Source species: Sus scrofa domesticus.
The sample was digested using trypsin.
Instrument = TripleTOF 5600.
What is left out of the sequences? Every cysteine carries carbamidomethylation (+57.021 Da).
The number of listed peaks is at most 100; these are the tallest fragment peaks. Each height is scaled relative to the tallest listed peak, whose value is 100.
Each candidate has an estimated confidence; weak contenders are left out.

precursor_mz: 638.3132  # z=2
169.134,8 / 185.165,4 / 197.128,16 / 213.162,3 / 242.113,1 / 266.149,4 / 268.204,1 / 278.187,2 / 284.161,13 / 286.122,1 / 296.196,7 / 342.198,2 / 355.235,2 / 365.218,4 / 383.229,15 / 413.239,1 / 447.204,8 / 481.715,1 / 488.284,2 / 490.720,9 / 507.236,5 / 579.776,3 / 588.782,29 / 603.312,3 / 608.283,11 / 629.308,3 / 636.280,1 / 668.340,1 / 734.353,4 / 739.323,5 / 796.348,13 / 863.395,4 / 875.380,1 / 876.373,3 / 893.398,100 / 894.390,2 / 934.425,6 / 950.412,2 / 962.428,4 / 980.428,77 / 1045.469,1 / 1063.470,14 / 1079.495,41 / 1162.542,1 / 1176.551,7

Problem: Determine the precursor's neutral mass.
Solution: Evaluating 2 × (m/z − 1.00728) gives 1274.612 Da.

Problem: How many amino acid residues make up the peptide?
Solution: Its length is 13 residues.

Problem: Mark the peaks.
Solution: a2 = 169.13, b2 = 197.13, internal SPG = 242.11, internal PVS-H2O = 266.15, a3 = 268.20, b3-H2O = 278.19, internal PVS = 284.16, internal PGM = 286.12, b3 = 296.20, a4 = 355.24, b4-H2O = 365.22, b4 = 383.23, y9++ = 447.20, y10-H2O++ = 481.72, y10++ = 490.72, y5 = 507.24, y12-H2O++ = 579.78, y12++ = 588.78, y6 = 608.28, p-H2O++ = 629.31, b7 = 668.34, y7 = 739.32, y8 = 796.35, y9-H2O = 875.38, y9-NH3 = 876.37, y9 = 893.40, y10-H2O = 962.43, y10 = 980.43, y11 = 1079.50, y12 = 1176.55

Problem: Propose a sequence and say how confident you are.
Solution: VPVSPGMTGSMGR - 99%

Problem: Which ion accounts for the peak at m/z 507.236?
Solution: Assignment for m/z 507.236: y5, i.e. the last 5 residues (GSMGR), charge 1+.